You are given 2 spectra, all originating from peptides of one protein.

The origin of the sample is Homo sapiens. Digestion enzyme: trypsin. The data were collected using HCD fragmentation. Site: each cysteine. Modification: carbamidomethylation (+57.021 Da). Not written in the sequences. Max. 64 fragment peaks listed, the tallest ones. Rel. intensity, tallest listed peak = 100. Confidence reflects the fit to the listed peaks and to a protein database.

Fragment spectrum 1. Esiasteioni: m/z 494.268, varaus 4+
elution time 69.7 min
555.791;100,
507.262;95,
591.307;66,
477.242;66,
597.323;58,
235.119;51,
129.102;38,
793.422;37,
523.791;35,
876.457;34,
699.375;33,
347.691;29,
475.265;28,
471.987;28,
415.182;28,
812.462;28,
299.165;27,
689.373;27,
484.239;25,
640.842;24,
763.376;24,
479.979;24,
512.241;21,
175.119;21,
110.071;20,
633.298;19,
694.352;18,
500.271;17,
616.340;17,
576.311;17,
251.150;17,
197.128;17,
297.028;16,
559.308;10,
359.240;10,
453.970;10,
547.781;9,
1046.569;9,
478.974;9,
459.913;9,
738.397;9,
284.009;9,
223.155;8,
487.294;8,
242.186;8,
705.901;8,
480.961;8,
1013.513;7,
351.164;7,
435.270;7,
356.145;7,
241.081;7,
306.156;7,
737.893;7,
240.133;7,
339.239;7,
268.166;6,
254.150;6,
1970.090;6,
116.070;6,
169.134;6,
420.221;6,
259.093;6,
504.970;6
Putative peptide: IKEEPPVAPHLM[Oxidation]EQLAR
Est. probability: 99%
Runners-up: none in contention
Peak annotations: y9++ at 555.791, y8++ at 507.262, y10++ at 591.307, b5 at 597.323, int PH at 235.119, y9-CH4SO++ at 523.791, y7 at 876.457, y6-CH4SO at 699.375, b6++ at 347.691, y8-CH4SO++ at 475.265, y7-CH4SO at 812.462, b5++ at 299.165, y12++ at 689.373, int KEEP at 484.239, y11++ at 640.842, y6 at 763.376, y1 at 175.119, immonium H at 110.071, b4 at 500.271, y5 at 616.340, int HL at 251.150, int PV at 197.128, y10-CH4SO++ at 559.308, y3 at 359.240, y9-CH4SO at 1046.569, y12+++ at 459.913, y13++ M+1 at 738.397, int HL-CO at 223.155, y4 at 487.294, b2 at 242.186, y8 at 1013.513, int EEP at 356.145, int EE-H2O at 241.081, int APH at 306.156, y13++ at 737.893, int PVA at 268.166, int PV-CO at 169.134, int EE at 259.093

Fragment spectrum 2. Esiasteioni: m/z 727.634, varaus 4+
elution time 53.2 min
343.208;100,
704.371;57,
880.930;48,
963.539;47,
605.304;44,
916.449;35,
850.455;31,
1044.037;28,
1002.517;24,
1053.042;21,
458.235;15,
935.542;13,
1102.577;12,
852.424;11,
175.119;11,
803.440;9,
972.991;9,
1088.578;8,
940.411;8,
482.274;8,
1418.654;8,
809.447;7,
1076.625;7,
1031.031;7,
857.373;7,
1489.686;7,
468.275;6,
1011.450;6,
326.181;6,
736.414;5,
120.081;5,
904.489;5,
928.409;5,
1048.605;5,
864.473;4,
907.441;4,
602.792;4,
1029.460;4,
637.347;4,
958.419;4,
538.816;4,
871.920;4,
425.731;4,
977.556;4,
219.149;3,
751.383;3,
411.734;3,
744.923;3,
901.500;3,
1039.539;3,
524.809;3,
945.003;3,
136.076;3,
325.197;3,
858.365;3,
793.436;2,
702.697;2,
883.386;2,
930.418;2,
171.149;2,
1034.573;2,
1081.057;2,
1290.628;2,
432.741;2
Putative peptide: GRFYLVGGLLAGGAREPSSDTVVFDPAR
Est. probability: 99%
Runners-up: none in contention
Peak annotations: y3 at 343.208, y6 at 704.371, y17++ at 880.930, b9 at 963.539, y5 at 605.304, y18++ at 916.449, b8 at 850.455, b21-H2O++ at 1044.037, b20++ at 1002.517, b21++ at 1053.042, y4 at 458.235, a9 at 935.542, b22++ at 1102.577, y16++ at 852.424, y1 at 175.119, y7 at 803.440, y19++ at 972.991, b9++ at 482.274, b16++ at 809.447, b10 at 1076.625, y3-NH3 at 326.181, b6 at 736.414, immonium F at 120.081, y8 at 904.489, y18-H2O++ at 907.441, b5 at 637.347, b10++ at 538.816, y17-H2O++ at 871.920, b8++ at 425.731, b15++ at 744.923, b19++ at 945.003, immonium Y at 136.076, y3-H2O at 325.197, b7 at 793.436, y12 at 1290.628

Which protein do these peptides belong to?
Kelch domain-containing protein 9 (KLHDC9, Q8NEP7).

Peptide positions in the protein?
GRFYLVGGLLAGGAREPSSDTVVFDPAR (38-65), IKEEPPVAPHLMEQLAR (228-244).

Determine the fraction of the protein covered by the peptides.
45 of 349 amino acid residues (13%).